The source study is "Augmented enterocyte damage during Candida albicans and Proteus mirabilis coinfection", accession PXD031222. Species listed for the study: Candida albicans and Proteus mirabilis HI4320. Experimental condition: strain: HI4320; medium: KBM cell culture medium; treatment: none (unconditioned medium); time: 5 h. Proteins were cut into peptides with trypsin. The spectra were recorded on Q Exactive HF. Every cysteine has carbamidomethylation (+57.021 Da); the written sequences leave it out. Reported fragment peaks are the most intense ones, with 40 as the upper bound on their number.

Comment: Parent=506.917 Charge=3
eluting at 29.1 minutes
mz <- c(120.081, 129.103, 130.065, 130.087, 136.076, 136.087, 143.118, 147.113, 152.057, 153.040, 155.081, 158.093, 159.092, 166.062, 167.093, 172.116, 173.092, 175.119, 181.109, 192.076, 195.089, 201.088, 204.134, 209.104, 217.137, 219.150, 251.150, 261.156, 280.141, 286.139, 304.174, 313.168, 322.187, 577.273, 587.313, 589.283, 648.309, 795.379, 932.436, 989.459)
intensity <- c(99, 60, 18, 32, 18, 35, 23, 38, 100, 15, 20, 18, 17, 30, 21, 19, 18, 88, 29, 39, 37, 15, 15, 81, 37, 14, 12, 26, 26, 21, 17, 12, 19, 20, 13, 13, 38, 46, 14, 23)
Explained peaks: 175.119 y1; 577.273 y4; 648.309 y5; 795.379 y6; 932.436 y7; 989.459 y8; 209.104 b2; 280.141 b3; 158.093 y1-NH3; 181.109 a2; 167.093 int(HG-CO); 195.089 int(HG); 251.150 int(LH); 322.187 int(HAL); 120.081 imm. F; 159.092 imm. W
Putative peptide: AHALHGHFASWER - confident
PTMs: none | Molecular formula: C69H95N23O17 | Observed mass: 1517.729 Da | Order not fixed by the main ion series: A1-H2, L4-H5, S10-E12